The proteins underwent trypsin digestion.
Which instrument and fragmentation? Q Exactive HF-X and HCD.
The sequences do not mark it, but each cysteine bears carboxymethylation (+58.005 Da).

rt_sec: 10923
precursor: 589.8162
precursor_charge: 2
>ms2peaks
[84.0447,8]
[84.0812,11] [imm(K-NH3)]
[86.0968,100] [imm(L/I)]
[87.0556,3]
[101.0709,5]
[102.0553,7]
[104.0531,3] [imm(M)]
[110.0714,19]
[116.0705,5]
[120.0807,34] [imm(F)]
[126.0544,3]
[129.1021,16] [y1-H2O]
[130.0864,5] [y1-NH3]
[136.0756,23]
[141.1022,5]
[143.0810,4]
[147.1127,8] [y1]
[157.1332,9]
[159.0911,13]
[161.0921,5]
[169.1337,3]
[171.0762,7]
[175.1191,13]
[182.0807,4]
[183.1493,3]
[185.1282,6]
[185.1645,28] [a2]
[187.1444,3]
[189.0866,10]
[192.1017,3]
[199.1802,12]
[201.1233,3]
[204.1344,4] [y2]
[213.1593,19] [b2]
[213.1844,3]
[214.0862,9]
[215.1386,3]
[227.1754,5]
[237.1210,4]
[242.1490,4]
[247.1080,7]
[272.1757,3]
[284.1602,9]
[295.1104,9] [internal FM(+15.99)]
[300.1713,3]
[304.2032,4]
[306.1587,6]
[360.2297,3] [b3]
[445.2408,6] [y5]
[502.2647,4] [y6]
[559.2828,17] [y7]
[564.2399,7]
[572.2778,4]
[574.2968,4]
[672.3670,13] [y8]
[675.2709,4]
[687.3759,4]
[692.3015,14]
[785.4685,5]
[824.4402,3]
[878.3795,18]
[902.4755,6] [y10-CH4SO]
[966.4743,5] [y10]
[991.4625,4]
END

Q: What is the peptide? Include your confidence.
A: VIFM(+15.99)IGGPGSGK (prob. 99%)

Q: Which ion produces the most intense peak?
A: m/z 86.0968 represents imm(L/I), namely the immonium ion of leucine or isoleucine.

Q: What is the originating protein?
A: Adenylate kinase isoenzyme 5 (AK5, A0A5F4VS34, Callithrix jacchus), residues 381 to 392.

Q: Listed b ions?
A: b2 and b3.

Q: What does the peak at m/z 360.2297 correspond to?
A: The peak at m/z 360.2297 comes from b3, that is, the first 3 residues (VIF), charge 1+.